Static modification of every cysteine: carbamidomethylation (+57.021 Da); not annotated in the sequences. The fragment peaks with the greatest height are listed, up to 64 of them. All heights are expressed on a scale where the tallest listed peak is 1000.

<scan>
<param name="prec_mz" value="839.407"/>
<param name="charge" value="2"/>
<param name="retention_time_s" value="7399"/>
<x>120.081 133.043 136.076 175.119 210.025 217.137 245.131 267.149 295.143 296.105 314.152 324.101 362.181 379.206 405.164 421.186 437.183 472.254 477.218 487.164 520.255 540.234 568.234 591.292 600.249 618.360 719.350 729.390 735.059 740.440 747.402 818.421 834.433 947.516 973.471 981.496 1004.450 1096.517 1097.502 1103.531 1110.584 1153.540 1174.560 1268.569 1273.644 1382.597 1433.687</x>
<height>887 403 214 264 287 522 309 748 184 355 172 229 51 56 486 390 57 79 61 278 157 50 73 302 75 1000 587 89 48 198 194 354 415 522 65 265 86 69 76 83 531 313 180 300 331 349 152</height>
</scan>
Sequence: MLCYYLSEPVFQK
Certainty: 0.99
Lower-ranked matches: none in contention
Modifications: only the fixed ones
Monoisotopic mass: 1676.7942 Da
Explained intensity: 55%
Bonds covered: 7 of 12
From protein: Puromycin-sensitive aminopeptidase (pam-1, Q4TT88)
Species: Caenorhabditis elegans
Precursor neutral mass: 1676.799 Da
Assignments:
  618.360 y5
  120.081 F immonium
  1110.584 y9
  217.137 a2
  947.516 y8
  405.164 b3
  834.433 y7
  133.043 C(cam) immonium
  296.105 int CY-CO
  1273.644 y10
  245.131 b2
  487.164 int CYY
  324.101 int CY
  136.076 Y immonium
  747.402 y6
  1433.687 y11
  729.390 y6-H2O
  472.254 int PVFQ
  600.249 int LCYY
  437.183 int LCY
Apparently also in the isolation window: FFNDGDYVQAVMDR, charge 2, m/z 838.87; its peaks: y1 175.119, b2 295.143, y3 421.186, y4 520.255, y5 591.292, y6 719.350, y7 818.421, y12 1382.597

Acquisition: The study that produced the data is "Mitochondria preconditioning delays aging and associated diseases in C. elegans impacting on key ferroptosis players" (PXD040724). Taxonomy: Caenorhabditis elegans. About 4000 worms per sample lysed with a TissueLyser II, in-solution tryptic digestion, micro-SPE clean-up, LC-MS/MS on a Q Exactive. Sample conditions: material: whole worms; extract: tryptic digest of worm lysate. Proteins were subjected to digestion with trypsin. Measurements were performed with Q Exactive as the instrument.